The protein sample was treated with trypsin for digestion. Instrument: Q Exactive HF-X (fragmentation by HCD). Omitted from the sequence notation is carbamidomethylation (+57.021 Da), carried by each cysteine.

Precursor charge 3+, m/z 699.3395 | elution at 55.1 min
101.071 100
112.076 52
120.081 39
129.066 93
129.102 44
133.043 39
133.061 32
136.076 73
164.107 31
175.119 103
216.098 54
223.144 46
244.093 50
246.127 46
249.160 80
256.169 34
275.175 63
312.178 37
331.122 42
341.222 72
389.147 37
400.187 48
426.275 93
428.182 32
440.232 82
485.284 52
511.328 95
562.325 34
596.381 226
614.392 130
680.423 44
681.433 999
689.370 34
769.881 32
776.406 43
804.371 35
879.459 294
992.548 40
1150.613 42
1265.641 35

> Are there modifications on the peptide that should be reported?
No modifications to list.

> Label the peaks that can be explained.
101.071	a2
129.066	b2
133.043	immonium C(cam)
136.076	immonium Y
175.119	y1
216.098	a3
244.093	b3
312.178	y2
331.122	b4
389.147	internal CLD
440.232	y7^2
562.325	y4
769.881	y13^2
879.459	y7
992.548	y8
1150.613	y10
1265.641	y11

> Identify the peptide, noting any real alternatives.
GADSGAVCLDGTLPGYHLHR
Estimated confidence: 0.99

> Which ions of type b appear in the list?
b2, b3 and b4.

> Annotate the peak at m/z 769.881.
Ion y13^2 is the peak at m/z 769.881: the last 13 residues (CLDGTLPGYHLHR), charge 2+.